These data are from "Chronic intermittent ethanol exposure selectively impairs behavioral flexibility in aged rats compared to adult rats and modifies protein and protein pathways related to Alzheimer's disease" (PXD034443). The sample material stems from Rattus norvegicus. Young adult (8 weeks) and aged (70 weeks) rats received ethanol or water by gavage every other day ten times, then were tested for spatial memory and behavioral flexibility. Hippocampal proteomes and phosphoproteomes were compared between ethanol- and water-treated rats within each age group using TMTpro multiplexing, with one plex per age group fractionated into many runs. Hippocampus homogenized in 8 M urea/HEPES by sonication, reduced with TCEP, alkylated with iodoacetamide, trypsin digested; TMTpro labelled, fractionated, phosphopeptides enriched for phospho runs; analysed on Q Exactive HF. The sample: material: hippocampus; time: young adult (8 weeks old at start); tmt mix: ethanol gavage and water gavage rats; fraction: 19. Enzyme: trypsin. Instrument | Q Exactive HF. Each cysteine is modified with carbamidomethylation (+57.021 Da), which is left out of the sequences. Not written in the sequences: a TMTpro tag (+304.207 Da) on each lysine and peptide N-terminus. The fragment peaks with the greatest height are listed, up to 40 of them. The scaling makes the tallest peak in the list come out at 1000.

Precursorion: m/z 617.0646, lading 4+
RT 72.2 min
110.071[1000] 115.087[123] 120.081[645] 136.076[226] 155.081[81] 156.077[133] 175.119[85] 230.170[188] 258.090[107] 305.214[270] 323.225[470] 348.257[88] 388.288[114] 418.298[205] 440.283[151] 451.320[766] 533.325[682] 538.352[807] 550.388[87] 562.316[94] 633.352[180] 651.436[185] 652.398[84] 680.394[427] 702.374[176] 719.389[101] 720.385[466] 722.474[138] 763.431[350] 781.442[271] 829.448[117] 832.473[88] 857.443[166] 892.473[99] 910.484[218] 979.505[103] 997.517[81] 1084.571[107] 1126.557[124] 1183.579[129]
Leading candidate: LDFTESEGPCSSEALSK (confidence 99%)
Formula: C93[13C]14H171N21[15N]4O38S; Mass error: +0.2 ppm; Matched intensity: 58%; Backbone bonds with an ion: 12 of 16; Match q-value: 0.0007; Order not shown by the fragments: P9-E13
Peak assignments: imm F = 120.081; int GP = 155.081; int PC = 258.090; intact tag = 305.214; b1 = 418.298; y1 = 451.320; b2 = 533.325; y2 = 538.352; y3 = 651.436; a3 = 652.398; b3 = 680.394; y4 = 722.474; b4-H2O = 763.431; b4 = 781.442; b5-H2O = 892.473; b5 = 910.484; b6-H2O = 979.505; b6 = 997.517; b7 = 1126.557; b8 = 1183.579